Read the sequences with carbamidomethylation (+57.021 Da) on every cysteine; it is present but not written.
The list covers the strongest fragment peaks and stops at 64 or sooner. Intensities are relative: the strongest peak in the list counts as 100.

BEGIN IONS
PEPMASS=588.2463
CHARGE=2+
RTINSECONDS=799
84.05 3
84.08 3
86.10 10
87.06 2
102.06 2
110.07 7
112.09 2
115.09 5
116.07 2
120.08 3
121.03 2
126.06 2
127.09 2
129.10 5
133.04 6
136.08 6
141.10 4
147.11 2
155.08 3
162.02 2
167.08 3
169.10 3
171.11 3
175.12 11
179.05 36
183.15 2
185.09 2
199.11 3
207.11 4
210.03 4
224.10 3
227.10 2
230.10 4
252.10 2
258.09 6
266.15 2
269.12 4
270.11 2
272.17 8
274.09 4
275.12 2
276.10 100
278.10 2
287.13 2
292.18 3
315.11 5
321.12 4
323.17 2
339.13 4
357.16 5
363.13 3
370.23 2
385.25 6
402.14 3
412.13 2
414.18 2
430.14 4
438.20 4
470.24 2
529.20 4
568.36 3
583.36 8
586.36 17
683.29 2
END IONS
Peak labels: 179.05 y1 +C, 276.10 y2 +P, 363.13 y3 +S, 270.11 b3 +DGP, 430.14 b4 +C, 529.20 b5 +V, 258.09 y2-18, 402.14 y4-18, 252.10 b3-18, 412.13 b4-18, 127.09 internal-GP-28, 155.08 internal-GP, 167.08 internal-SP-18, 185.09 internal-SP, 315.11 internal-GPC, 357.16 internal-PCV, 414.18 internal-GPCV, 470.24 internal-PCVI, 86.10 imm. L/I, 87.06 imm. N, 133.04 imm. C(cam)
Candidate: DGPCVINGSPC (prob. 99%)
Theoretical neutral mass: 1174.4747 Da; Error: +2.8 ppm; Share of listed intensity explained: 54%; Cleavages seen: 6 of 10; Observed mass: 1174.478 Da

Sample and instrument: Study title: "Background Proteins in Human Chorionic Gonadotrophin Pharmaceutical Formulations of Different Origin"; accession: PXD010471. The analysed material came from Homo sapiens. Proteins were digested with trypsin. The measurements used Q Exactive as the mass spectrometer and HCD for fragmentation.